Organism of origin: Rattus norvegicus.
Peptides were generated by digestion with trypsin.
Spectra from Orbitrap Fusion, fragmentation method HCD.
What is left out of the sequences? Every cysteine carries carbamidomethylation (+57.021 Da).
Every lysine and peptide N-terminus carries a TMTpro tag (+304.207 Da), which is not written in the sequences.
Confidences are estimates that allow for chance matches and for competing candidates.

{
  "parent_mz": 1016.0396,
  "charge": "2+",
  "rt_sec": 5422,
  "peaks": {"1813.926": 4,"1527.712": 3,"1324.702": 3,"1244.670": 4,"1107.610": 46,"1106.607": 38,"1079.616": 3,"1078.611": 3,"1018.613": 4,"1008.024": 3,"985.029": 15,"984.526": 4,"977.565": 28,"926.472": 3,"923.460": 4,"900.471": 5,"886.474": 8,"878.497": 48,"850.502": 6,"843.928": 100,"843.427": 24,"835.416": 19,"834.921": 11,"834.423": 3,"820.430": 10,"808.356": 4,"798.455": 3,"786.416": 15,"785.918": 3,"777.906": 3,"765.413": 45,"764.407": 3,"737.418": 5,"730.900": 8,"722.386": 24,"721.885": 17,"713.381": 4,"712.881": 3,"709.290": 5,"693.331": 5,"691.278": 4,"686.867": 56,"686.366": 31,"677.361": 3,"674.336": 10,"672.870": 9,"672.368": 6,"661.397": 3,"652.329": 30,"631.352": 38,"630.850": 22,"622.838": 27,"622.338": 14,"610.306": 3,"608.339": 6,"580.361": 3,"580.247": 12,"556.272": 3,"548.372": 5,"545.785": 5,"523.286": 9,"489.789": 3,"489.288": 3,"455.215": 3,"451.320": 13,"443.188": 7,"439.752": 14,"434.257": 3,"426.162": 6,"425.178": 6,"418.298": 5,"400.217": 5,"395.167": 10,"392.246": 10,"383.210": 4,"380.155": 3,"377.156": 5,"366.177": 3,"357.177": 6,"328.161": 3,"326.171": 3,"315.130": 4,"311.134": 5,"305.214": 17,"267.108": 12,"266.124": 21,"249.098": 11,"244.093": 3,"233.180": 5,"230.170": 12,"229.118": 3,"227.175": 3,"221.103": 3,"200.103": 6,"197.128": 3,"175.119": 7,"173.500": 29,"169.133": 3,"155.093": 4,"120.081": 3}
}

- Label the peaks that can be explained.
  {"392.246": "b1", "523.286": "b2", "652.329": "b3", "765.413": "b4", "878.497": "b5", "977.565": "b6", "1106.607": "b7", "622.338": "b8(2+)", "686.366": "b9(2+)", "721.885": "b10(2+)", "785.918": "b11(2+)", "843.427": "b12(2+)", "677.361": "b9-18(2+)", "712.881": "b10-18(2+)", "834.423": "b12-18(2+)", "834.921": "b12-17(2+)", "737.418": "a4", "850.502": "a5", "1078.611": "a7", "315.130": "internal AQD", "328.161": "internal QAQ", "357.177": "internal QDI", "366.177": "internal VEH", "377.156": "internal EHQ-18", "395.167": "internal EHQ", "443.188": "internal QAQD", "305.214": "intact tag", "713.381": "b10-18(2+) iso1", "722.386": "b10(2+) iso1", "835.416": "b12-17(2+) iso1", "1079.616": "a7 iso1", "1107.610": "b7 iso1"}

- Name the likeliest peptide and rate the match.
  SMELLVEHQAQDILT [0.99]

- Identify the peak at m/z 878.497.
  Ion: b5. m/z: 878.497. Corresponds to the first 5 residues (SMELL), charge 1+.

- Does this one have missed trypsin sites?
  No.

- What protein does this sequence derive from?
  26S proteasome non-ATPase regulatory subunit 13 (Psmd13, B0BN93), residues 362 to 376.